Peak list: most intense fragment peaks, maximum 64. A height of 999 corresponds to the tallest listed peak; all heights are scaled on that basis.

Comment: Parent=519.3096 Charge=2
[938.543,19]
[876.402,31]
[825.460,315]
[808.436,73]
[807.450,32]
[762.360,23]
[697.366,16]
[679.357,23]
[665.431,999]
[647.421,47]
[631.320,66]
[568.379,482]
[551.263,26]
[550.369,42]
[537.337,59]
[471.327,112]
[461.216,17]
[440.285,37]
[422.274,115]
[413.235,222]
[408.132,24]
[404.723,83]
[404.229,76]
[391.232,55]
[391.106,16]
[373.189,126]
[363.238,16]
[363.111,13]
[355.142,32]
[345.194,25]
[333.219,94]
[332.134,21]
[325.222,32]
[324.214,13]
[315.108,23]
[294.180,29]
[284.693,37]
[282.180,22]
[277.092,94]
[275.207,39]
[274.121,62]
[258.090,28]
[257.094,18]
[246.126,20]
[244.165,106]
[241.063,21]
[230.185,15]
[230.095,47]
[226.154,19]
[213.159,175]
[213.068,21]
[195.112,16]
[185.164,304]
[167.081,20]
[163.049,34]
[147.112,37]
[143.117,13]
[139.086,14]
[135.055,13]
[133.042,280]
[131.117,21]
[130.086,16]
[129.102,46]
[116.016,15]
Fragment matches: [(129.102, "y1-H2O"), (130.086, "y1-NH3"), (133.042, "immonium C(cam)"), (147.112, "y1"), (185.164, "a2"), (195.112, "int PP"), (213.159, "b2"), (230.095, "int C(cam)P-CO"), (246.126, "int LC(cam)-CO"), (258.090, "int C(cam)P"), (274.121, "int LC(cam)"), (275.207, "y2"), (284.693, "y5++"), (294.180, "int PPV"), (325.222, "int PVK"), (333.219, "y6++"), (345.194, "a3"), (355.142, "int C(cam)PP"), (373.189, "b3"), (391.232, "int PPPV"), (404.723, "y7-NH3++"), (413.235, "y7++"), (422.274, "int PPVK"), (471.327, "y4"), (568.379, "y5"), (665.431, "y6"), (808.436, "y7-NH3"), (825.460, "y7"), (938.543, "y8")]
Proposed peptide: VLC(cam)PPPVKK
Est. probability: 99%
Modified residues: carbamidomethylation on C3
Elemental formula: C48H84N12O11S
Calculated mass: 1036.6103 Da
Precursor error: -5.5 ppm
Share of listed intensity explained: 79%
Backbone bonds with an ion: 7 of 8
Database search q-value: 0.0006

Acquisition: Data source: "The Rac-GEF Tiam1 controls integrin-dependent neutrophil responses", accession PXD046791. The sample analysed here came from Mus musculus. Sample conditions: material: neutrophils; treatment: fMLP; bait GST-Rac1-G15A; extract: GST-Rac1-G15A pull-down, high-pH reversed-phase fractions. The enzyme used for digestion was trypsin. Data were collected with HCD fragmentation on Orbitrap Fusion Lumos.